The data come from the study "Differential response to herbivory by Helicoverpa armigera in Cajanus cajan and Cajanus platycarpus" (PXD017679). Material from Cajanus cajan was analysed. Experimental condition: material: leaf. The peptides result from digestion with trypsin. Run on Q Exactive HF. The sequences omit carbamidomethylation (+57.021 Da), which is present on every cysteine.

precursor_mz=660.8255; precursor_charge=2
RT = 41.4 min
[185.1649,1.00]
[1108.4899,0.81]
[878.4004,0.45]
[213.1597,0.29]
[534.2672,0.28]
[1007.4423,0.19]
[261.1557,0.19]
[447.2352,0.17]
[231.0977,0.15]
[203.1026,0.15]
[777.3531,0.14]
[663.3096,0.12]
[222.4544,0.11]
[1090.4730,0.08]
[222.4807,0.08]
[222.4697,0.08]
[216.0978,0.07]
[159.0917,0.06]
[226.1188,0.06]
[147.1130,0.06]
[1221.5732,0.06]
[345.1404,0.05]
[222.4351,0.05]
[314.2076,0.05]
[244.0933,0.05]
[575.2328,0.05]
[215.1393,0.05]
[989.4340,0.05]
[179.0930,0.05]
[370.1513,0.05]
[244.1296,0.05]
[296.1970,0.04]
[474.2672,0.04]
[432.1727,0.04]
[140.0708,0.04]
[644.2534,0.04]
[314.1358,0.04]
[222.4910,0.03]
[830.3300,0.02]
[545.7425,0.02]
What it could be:
  VITETNESWNK (very high, 99%)
Monoisotopic mass: 1319.6357 Da
Error: +0.5 ppm
Share of listed intensity explained: 86%
Bond coverage: 10 of 10
Observed mass: 1319.636 Da
Residues the ladder does not order: none
Peak annotations:
[185.1649,1.00] "a2"
[1108.4899,0.81] "y9"
[878.4004,0.45] "y7"
[213.1597,0.29] "b2"
[534.2672,0.28] "y4"
[1007.4423,0.19] "y8"
[261.1557,0.19] "y2"
[447.2352,0.17] "y3"
[231.0977,0.15] "internal-TE"
[203.1026,0.15] "internal-TE-CO"
[777.3531,0.14] "y6"
[663.3096,0.12] "y5"
[222.4544,0.11] "unassigned"
[1090.4730,0.08] "y9-H2O"
[222.4807,0.08] "unassigned"
[222.4697,0.08] "unassigned"
[216.0978,0.07] "internal-TN"
[159.0917,0.06] "Imm-W"
[226.1188,0.06] "unassigned"
[147.1130,0.06] "y1"
[1221.5732,0.06] "y10"
[345.1404,0.05] "internal-ETN"
[222.4351,0.05] "unassigned"
[314.2076,0.05] "b3"
[244.0933,0.05] "internal-NE"
[575.2328,0.05] "unassigned"
[215.1393,0.05] "internal-IT"
[989.4340,0.05] "y8-H2O"
[179.0930,0.05] "unassigned"
[370.1513,0.05] "unassigned"
[244.1296,0.05] "y2-NH3"
[296.1970,0.04] "b3-H2O"
[474.2672,0.04] "unassigned"
[432.1727,0.04] "internal-TNES"
[140.0708,0.04] "unassigned"
[644.2534,0.04] "unassigned"
[314.1358,0.04] "unassigned"
[222.4910,0.03] "unassigned"
[830.3300,0.02] "unassigned"
[545.7425,0.02] "y9-H2O 2+"